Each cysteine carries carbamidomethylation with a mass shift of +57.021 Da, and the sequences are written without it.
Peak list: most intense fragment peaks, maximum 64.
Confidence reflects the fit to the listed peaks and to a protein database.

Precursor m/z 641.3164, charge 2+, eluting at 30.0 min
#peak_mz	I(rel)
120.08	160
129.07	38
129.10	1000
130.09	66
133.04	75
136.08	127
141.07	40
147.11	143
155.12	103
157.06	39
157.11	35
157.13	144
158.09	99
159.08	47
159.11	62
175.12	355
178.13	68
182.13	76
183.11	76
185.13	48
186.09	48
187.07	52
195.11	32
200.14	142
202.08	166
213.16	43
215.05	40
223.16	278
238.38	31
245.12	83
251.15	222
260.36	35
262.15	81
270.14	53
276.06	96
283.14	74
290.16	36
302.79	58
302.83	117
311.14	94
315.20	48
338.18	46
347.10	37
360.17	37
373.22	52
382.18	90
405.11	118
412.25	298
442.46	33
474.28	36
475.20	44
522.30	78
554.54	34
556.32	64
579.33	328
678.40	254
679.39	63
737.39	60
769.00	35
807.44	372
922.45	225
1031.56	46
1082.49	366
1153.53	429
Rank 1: KACDEVGFISR (0.99)
Elemental formula: C54H88N16O18S | Monoisotopic mass: 1280.6183 Da | Precursor error: -0.1 ppm | Intensity explained: 46% | Cleavages seen: 9 of 10 | Protein: Bifunctional protein FolD (folD, B4F1G5) | Position in protein: 56-66 | Species: Proteus mirabilis | Neutral mass: 1280.618 Da | Residues whose order the peaks leave open: F8-I9
Fragment matches:
Imm-F: 120.08
Imm-C(cam): 133.04
y(1)-H2O: 157.11
y(1)-NH3: 158.09
y(1): 175.12
b(2)-H2O: 182.13
b(2)-NH3: 183.11
b(2): 200.14
y(2)-NH3: 245.12
y(2): 262.15
int. CD: 276.06
y(5) 2+: 290.16
b(3): 360.17
int. CDE: 405.11
b(4): 475.20
y(4): 522.30
y(5): 579.33
y(6): 678.40
y(7): 807.44
y(8): 922.45
y(9): 1082.49
y(10): 1153.53

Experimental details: Species listed for the study: Candida albicans and Proteus mirabilis HI4320. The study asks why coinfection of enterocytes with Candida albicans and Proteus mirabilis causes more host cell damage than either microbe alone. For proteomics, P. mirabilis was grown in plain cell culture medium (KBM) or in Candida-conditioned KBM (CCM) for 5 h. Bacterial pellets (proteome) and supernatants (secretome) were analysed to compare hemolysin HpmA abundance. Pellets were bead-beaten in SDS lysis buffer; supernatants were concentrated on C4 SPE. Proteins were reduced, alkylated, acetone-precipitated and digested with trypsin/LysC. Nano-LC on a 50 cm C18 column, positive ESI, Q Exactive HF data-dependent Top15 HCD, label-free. The sample: strain: HI4320; medium: KBM cell culture medium; treatment: none (unconditioned medium); time: 5 h. Proteins were cut into peptides with trypsin. Instrument of acquisition: Q Exactive HF.